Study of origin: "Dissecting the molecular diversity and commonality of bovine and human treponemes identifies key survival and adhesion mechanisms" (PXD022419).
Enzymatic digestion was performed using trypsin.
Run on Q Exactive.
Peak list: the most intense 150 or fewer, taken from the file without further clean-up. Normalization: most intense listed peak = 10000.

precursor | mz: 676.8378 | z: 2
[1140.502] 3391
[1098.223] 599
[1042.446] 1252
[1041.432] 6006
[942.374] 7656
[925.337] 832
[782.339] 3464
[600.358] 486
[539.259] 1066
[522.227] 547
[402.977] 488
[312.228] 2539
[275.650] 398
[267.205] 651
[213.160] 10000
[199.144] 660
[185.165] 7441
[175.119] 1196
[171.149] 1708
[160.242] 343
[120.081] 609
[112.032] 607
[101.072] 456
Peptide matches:
1) VLVVC(+57.02)GGENSYR - 0.99
PTMs: carbamidomethylation on C5 | Precursor mass error: +4.1 ppm | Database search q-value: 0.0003 | Protein match: Cytidyltransferase-like protein (TPE_2229, S6A1I6) | Location: 405-416 | Measured neutral mass: 1351.661 Da | Residues the ladder does not order: V1-L2, G6-E8, N9-Y11
Explained peaks:
171.149 internal VV-CO
175.119 y1+
185.165 a2+
199.144 internal VV
213.160 b2+
312.228 b3+
522.227 y4-NH3+
539.259 y4+
782.339 y7+
925.337 y8-NH3+
942.374 y8+
1041.432 y9+
1140.502 y10+